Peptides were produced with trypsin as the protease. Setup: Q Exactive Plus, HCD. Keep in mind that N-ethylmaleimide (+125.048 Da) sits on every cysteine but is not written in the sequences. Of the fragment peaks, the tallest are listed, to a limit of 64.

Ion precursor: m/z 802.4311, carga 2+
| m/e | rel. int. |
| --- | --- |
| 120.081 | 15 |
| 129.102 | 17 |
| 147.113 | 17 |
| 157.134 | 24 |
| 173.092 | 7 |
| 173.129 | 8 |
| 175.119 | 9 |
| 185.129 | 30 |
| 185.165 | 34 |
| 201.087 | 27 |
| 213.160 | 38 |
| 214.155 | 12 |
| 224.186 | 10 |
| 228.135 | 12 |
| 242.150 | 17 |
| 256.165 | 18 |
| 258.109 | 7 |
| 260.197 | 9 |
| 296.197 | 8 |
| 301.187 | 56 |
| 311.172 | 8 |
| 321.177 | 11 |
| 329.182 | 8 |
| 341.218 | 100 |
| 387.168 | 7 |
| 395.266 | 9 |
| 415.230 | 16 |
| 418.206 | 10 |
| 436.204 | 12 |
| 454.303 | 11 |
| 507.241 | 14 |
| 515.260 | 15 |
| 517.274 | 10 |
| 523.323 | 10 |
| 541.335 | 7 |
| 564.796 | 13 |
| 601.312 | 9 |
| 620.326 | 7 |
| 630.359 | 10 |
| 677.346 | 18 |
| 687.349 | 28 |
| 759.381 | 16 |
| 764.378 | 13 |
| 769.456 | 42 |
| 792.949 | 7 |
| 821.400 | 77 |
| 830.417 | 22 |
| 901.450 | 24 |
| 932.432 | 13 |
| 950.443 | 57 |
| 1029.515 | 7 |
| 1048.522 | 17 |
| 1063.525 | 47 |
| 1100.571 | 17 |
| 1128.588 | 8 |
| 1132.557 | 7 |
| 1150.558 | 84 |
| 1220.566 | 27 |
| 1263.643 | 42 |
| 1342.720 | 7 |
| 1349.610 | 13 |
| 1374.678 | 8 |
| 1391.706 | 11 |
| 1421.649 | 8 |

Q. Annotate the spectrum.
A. 147.113 y1; 321.177 y3; 436.204 y4; 507.241 y5; 620.326 y6; 677.346 y7; 764.378 y8; 821.400 y9; 950.443 y10; 1063.525 y11; 1150.558 y12; 1263.643 y13; 1391.706 y14; 213.160 b2; 341.218 b3; 454.303 b4; 541.335 b5; 129.102 y1-H2O; 932.432 y10-H2O; 1132.557 y12-H2O; 1374.678 y14-NH3; 687.349 y14-H2O++; 523.323 b5-H2O; 185.165 a2; 214.155 internal QL-CO; 228.135 internal VQ; 242.150 internal QL; 311.172 internal QLS-H2O; 329.182 internal QLS

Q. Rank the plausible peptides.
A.
1. LVQLSLEGSGLADSSK, probability 99%
Probably co-isolated: ALAEGDFAASAWNPGK (2+), giving 185.129 b2; 256.165 b3; 301.187 y3; 415.230 y4; 601.312 y5; 759.381 y7; 830.417 y8; 901.450 y9; 1048.522 y10; 1220.566 y12; 1349.610 y13